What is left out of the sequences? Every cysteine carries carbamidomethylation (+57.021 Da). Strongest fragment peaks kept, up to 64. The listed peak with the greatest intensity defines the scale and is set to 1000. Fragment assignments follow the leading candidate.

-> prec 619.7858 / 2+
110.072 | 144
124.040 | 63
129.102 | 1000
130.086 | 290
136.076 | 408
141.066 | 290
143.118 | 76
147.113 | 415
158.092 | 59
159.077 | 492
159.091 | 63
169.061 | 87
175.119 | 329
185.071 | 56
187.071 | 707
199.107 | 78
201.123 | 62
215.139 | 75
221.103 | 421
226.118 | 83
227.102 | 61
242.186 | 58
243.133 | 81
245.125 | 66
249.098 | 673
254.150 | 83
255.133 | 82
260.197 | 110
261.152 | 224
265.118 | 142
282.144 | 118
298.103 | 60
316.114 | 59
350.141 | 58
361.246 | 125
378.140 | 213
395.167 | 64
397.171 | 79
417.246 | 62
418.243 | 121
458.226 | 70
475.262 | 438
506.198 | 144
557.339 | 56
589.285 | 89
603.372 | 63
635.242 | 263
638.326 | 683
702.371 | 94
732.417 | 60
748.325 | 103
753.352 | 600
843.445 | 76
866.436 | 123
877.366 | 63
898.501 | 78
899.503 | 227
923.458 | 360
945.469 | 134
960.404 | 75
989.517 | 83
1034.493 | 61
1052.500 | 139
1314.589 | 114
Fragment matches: imm(Y) = 136.08; y1-NH3 = 158.09; a2 = 159.08; b2-H2O = 169.06; y1 = 175.12; b2 = 187.07; y2-NH3 = 245.13; b3-H2O = 298.10; b3 = 316.11; y4 = 418.24; y5 = 475.26; y6 = 638.33; y7 = 753.35; y8 = 866.44; y9 = 923.46; y10-H2O = 1034.49; y10 = 1052.50
Peptide call: GEEGLDYGGVSR
Estimated probability: 99%
Alternatives: none found
Modifications: none; Molecular formula: C51H79N15O21; Calculated mass: 1237.5575 Da; Precursor mass error: -0.4 ppm; Cleavages seen: 8 of 11; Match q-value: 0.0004; Observed mass: 1237.557 Da; Stretches of unproven order: G1-E2, G9-S11

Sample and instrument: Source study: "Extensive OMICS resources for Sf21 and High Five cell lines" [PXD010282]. Species listed for the study: Spodoptera frugiperda and Trichoplusia ni. Recorded for this sample: strain: Sf21; material: cells; extract: tryptic peptides, high pH reversed-phase prefractionated; method: MaxQuant Andromeda peak list, HCD FTMS. The protein sample was treated with trypsin for digestion. These are deconvoluted peaks, so an ion of higher charge, the precursor included, can appear at its 1+ m/z.